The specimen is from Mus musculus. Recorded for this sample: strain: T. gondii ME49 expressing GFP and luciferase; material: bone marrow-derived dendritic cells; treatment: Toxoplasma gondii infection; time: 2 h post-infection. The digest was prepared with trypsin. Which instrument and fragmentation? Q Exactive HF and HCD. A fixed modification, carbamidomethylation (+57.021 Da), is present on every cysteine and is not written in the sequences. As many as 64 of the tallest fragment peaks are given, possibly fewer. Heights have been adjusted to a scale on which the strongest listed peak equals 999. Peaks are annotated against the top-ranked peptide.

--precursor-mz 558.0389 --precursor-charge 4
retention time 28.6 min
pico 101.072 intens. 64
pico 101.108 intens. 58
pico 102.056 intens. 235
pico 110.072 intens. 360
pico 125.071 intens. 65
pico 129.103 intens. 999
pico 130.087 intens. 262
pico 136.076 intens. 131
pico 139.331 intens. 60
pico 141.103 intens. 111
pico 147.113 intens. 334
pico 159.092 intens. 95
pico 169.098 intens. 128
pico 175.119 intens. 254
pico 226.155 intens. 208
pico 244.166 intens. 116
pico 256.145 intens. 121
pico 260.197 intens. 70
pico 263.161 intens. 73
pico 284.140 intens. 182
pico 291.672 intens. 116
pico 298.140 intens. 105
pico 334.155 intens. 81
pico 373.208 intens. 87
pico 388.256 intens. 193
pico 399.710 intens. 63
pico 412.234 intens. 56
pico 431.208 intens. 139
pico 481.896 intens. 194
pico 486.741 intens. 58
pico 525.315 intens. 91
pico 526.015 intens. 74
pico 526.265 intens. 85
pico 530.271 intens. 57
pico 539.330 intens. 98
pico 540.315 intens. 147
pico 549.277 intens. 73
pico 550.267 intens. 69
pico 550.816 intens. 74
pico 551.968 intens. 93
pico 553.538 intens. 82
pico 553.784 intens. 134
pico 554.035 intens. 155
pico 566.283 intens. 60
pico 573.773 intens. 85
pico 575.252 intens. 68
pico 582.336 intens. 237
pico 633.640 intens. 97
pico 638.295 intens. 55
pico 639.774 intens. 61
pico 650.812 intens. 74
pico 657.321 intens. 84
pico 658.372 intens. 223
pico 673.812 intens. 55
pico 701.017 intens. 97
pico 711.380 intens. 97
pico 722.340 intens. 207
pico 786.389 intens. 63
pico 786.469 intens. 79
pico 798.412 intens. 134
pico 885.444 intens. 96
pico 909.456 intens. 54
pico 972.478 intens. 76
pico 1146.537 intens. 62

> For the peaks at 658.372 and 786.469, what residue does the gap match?
Measured gap 128.097 versus residue mass 128.095: a match to lysine (K).

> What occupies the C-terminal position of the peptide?
The residue is lysine (K).

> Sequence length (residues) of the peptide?
21 residues.

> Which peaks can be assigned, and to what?
  129.10 y1-H2O
  110.07 immonium H
  147.11 y1
  130.09 y1-NH3
  582.34 y6
  102.06 immonium E
  658.37 b5
  226.16 b2
  722.34 y15++
  481.90 y15+++
  388.26 y4
  284.14 internal-PW
  554.04 parent-NH3++++ M+1
  431.21 internal-PWF
  553.78 parent-NH3++++
  798.41 y8
  169.10 internal-PA
  256.15 internal-PW-CO
  291.67 y6++
  141.10 internal-PA-CO
  298.14 internal-PAE
  711.38 y7
  701.02 y20+++
  633.64 b18+++
  885.44 y9
  159.09 immonium W
  525.32 y5
  526.27 y20++++ M+1
  573.77 y12++
  657.32 b19+++
  553.54 parent-H2O++++
  334.16 internal-WF
  786.47 b6
  972.48 y10
  526.02 y20++++
  263.16 y5++
  260.20 y2
  786.39 y16++
  399.71 y8++
  1146.54 y12
  101.11 a1
  486.74 y10++
  412.23 b3
  673.81 y14++
  638.30 y13++
  909.46 y18++

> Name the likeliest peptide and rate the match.
KPWFVKPAESSSSSEGHGALK (99%)